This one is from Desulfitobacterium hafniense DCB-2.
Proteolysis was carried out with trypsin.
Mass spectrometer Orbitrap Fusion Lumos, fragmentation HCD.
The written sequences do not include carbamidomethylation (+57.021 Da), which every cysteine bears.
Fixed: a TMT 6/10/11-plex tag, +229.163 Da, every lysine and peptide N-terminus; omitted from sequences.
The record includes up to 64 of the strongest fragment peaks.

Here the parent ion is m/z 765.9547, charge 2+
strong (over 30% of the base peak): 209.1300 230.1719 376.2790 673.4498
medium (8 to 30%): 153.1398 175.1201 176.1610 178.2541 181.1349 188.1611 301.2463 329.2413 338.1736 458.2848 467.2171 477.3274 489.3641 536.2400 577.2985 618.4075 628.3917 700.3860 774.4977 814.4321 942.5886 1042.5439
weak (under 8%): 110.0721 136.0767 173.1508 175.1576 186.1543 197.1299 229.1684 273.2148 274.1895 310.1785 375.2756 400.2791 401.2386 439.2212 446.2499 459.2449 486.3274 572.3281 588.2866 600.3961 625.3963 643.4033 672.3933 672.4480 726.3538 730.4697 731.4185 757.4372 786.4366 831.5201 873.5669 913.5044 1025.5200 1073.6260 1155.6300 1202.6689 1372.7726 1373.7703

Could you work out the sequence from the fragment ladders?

With a charge of 2+, the precursor at m/z 765.9547 amounts to 1529.895 Da as a neutral molecule.

Here is the y series, read from the C-terminus and starting from water plus a proton (19.018):
y1 376.2790: +357.2612 = K(+229.16)
y2 489.3641: +113.0851 = L/I
y3 618.4075: +129.0434 = E
y5 831.5201: +213.1126 = a gap that could be G + R, or N + V
y7 1073.6260: +242.1059 = a gap that could be N + Q
y8 1202.6689: +129.0429 = E
Step from the last y ion to MH+: 328.23 = V with the terminal +229.16

With a proton (1.007) as the starting point, the b ladder from the N-terminus reads:
b1 329.2413: +328.2340 = V with the terminal +229.16
b2 458.2848: +129.0435 = E
b3 572.3281: +114.0433 = N
b4 700.3860: +128.0579 = Q
b5 814.4321: +114.0461 = N
b6 913.5044: +99.0723 = V
b7 1042.5439: +129.0395 = E
b8 1155.6300: +113.0861 = L/I
Gap between the last b ion and the whole peptide (MH+, less water): 357.26 = K(+229.16)

The assignment is VENQNVEIK, and calculation gives its mass as 1529.882 Da. Telling L from I takes more than these masses.

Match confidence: near certain
Peaks accounted for: 230.1719 -> intact tag, 301.2463 -> a1, 329.2413 -> b1, 376.2790 -> y1, 458.2848 -> b2, 489.3641 -> y2, 572.3281 -> b3, 600.3961 -> y3-H2O, 618.4075 -> y3, 672.3933 -> a4, 700.3860 -> b4, 757.4372 -> p-NH3 2+, 786.4366 -> a5, 814.4321 -> b5, 831.5201 -> y5, 913.5044 -> b6, 1025.5200 -> b7-NH3, 1042.5439 -> b7, 1073.6260 -> y7, 1155.6300 -> b8, 1202.6689 -> y8